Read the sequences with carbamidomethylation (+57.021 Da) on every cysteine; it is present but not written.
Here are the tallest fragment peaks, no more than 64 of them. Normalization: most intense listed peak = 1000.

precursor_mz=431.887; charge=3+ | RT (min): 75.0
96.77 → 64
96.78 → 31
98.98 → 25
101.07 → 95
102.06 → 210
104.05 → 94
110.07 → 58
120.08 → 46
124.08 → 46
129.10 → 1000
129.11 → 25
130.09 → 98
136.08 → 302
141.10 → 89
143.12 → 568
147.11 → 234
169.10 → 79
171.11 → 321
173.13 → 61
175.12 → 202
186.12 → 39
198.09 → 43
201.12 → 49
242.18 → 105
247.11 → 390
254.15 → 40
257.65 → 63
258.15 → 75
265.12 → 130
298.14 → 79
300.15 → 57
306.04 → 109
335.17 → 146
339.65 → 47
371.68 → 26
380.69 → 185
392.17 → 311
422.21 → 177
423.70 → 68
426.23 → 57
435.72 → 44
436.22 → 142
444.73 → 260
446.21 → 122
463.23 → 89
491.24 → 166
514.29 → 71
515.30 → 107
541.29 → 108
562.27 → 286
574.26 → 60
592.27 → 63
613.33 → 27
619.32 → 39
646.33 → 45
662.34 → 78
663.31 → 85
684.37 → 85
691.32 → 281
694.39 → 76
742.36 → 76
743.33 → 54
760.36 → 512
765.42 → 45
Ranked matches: {"EYIKPAEQGMK": 0.99}
PTMs: none; Theoretical neutral mass: 1292.6435 Da; Matched intensity: 49%; Bonds covered: 7 of 10; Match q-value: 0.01
Peak assignments: 101.07 Q immonium; 102.06 a1; 104.05 M immonium; 129.10 y1-18; 130.09 y1-17; 136.08 Y immonium; 147.11 y1; 265.12 a2; 298.14 int. PAE; 335.17 y3; 371.68 y7-18^2; 380.69 y7^2; 426.23 int. KPAE; 435.72 y8-18^2; 436.22 y8-17^2; 444.73 y8^2; 446.21 y4-17; 463.23 y4; 574.26 y5-18; 592.27 y5; 613.33 b5-18; 663.31 y6; 684.37 b6-18; 742.36 y7-18; 743.33 y7-17; 760.36 y7

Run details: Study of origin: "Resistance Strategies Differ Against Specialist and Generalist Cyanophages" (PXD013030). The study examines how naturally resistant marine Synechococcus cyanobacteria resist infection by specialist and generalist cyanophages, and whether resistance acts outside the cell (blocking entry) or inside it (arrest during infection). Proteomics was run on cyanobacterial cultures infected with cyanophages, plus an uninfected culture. Conditions of this sample: organism: Synechococcus; treatment: cyanophage infection. The digesting enzyme was trypsin. For these measurements the instrument was Q Exactive and fragmentation was done by HCD.